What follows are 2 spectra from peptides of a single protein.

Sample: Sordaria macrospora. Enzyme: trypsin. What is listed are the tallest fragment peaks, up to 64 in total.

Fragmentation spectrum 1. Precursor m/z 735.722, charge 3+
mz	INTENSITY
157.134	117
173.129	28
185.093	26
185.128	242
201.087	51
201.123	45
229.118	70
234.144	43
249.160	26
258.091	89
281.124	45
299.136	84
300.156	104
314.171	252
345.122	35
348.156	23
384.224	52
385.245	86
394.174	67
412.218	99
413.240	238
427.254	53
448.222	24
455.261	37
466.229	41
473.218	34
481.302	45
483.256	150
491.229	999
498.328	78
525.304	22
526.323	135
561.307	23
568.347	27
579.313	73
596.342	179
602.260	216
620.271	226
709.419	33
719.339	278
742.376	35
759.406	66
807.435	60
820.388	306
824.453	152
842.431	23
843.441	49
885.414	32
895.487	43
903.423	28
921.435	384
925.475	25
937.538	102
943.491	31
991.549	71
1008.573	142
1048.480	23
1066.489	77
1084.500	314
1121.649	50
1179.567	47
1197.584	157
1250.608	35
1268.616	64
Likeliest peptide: LAEVLPSNLALYTTVEPC[Carbamidomethyl]SK
How sure: 0.99
Identified fragments:
157.134: a2
173.129: internal TV-CO
185.093: internal PS
185.128: b2
201.087: internal AE
201.123: internal TV
229.118: internal EV
234.144: y2
258.091: internal PC[Carbamidomethyl]
281.124: internal PSN-H2O
299.136: internal PSN
300.156: internal AEV
314.171: b3
345.122: internal PC[Carbamidomethyl]S
385.245: a4
394.174: y3
412.218: internal LPSN
413.240: b4
473.218: y4-H2O
483.256: internal PSNLA
491.229: y4
498.328: a5
526.323: b5
596.342: internal PSNLAL
602.260: y5-H2O
620.271: y5
719.339: y6
820.388: y7
824.453: b8
903.423: y8-H2O
921.435: y8
937.538: b9
991.549: b10-NH3
1008.573: b10
1066.489: y9-H2O
1084.500: y9
1121.649: b11
1179.567: y10-H2O
1197.584: y10
1250.608: y11-H2O
1268.616: y11

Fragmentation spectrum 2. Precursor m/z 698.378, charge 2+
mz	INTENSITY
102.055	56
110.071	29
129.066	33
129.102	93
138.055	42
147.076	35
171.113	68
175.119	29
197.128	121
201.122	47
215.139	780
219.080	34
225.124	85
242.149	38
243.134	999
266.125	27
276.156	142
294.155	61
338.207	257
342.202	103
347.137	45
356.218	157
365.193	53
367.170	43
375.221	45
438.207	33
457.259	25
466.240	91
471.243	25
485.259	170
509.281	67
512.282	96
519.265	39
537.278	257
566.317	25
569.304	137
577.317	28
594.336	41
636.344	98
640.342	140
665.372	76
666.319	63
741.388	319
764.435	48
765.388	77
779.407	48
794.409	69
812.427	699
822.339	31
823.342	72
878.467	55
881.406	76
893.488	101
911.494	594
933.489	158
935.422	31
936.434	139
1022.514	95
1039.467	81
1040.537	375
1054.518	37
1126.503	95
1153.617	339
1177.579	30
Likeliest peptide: EILEVATAGHVKE
How sure: 0.99
Identified fragments:
102.055: a1
110.071: immonium H
129.066: internal AG
171.113: internal VA
215.139: a2
225.124: b2-H2O
243.134: b2
266.125: internal AGH
276.156: y2
294.155: internal GHV
338.207: b3-H2O
342.202: internal LEV
356.218: b3
365.193: internal AGHV
367.170: internal TAGH
375.221: y3
485.259: b4
512.282: y4
566.317: b5-H2O
569.304: y5
577.317: y11++
640.342: y6
741.388: y7
794.409: y8-H2O
812.427: y8
893.488: y9-H2O
911.494: y9
1040.537: y10
1153.617: y11

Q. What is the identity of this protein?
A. CMP/dCMP-type deaminase domain-containing protein (SMACR_03880, A0A8S8ZNU4).

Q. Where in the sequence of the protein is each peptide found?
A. LAEVLPSNLALYTTVEPCSK (79-98), EILEVATAGHVKE (156-168).

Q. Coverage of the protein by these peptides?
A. 20% of the protein: 33 of 168 residues.